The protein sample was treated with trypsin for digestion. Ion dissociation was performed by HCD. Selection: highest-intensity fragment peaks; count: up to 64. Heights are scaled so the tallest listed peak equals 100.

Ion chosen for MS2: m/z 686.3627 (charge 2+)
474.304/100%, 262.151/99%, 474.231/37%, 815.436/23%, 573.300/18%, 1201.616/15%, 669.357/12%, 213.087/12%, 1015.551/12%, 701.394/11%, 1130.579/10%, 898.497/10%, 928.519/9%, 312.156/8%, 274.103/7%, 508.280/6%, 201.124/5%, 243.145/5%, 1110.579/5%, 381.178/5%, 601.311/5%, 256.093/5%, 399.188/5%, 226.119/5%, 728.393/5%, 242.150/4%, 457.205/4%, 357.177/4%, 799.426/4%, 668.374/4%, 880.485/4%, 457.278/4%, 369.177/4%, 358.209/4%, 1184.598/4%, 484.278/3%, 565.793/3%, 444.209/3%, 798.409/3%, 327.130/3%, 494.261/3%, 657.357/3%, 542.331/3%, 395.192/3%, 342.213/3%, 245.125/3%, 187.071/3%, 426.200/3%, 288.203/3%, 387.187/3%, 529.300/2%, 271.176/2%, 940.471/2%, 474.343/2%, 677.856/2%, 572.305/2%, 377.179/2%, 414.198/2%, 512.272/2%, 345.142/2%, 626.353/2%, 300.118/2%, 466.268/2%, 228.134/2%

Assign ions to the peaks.
262.151 → y2
377.179 → y3
474.231 → y4
573.300 → y5
701.394 → y6
815.436 → y7
928.519 → y8
1015.551 → y9
508.280 → y9^2
1130.579 → y10
565.793 → y10^2
1201.616 → y11
601.311 → y11^2
242.150 → b3
357.177 → b4
444.209 → b5
799.426 → b8
898.497 → b9
1110.579 → b11
245.125 → y2-17
457.205 → y4-17
798.409 → y7-17
1184.598 → y11-17
426.200 → b5-18
880.485 → b9-18
677.856 → precursor-17^2
187.071 → internal-AD
201.124 → internal-SL
213.087 → internal-PD
228.134 → internal-LN
243.145 → internal-NK
256.093 → internal-ADS-18
274.103 → internal-ADS
300.118 → internal-PDS
312.156 → internal-VPD
342.213 → internal-NKV
387.187 → internal-ADSL
399.188 → internal-VPDS

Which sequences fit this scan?
AVADSLNKVPDSR
Reliability: secure, 99%

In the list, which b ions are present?
b3, b4, b5, b8, b9 and b11.

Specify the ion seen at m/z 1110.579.
m/z 1110.579 corresponds to b11, i.e. the first 11 residues (AVADSLNKVPD), charge 1+.

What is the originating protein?
Small ribosomal subunit protein uS4 (rpsD, P59129), residues 151 to 163.

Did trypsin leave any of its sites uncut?
Yes, 1: after K8.